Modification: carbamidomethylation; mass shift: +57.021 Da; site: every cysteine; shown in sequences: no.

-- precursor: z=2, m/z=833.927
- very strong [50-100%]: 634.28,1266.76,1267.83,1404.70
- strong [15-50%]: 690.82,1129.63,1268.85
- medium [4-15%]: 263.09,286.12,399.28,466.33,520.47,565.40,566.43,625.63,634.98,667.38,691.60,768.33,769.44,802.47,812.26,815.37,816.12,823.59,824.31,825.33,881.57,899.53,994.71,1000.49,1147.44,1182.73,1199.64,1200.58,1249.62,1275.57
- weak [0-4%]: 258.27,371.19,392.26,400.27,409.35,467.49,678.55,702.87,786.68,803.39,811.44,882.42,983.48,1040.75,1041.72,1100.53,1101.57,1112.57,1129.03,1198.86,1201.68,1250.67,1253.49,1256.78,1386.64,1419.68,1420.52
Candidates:
  DNIACVILTFKEPF (prob. 99%)
Chemical formula: C77H119N17O22S
Calculated monoisotopic mass: 1665.8436 Da
Intensity explained: 27%
Backbone bonds with an ion: 6 of 13
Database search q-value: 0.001
Taxon: Homo sapiens
Order taken from the database: D1-V6, P13-F14
Peak labels:
- y2, 263.09
- y3, 392.26
- y5, 667.38
- y6, 768.33
- b8, 899.53
- b9-17, 983.48
- y8, 994.71
- b9, 1000.49
- b10-18, 1129.63
- b10, 1147.44
- b11, 1275.57
- b12-18, 1386.64
- b12, 1404.70
- y12-18, 1419.68

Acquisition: The sample analysed here came from Homo sapiens. Recorded for this sample: strain: HEK293T; material: Flag-immunopurified G6PD from cells; genotype: G6PD site-specific acetyl-lysine K89; extract: in-gel trypsin digest of G6PD band. Enzyme: trypsin. The spectra come from LTQ Orbitrap, and fragmentation was by CID. Expect fragment mass errors of up to 0.5 m/z.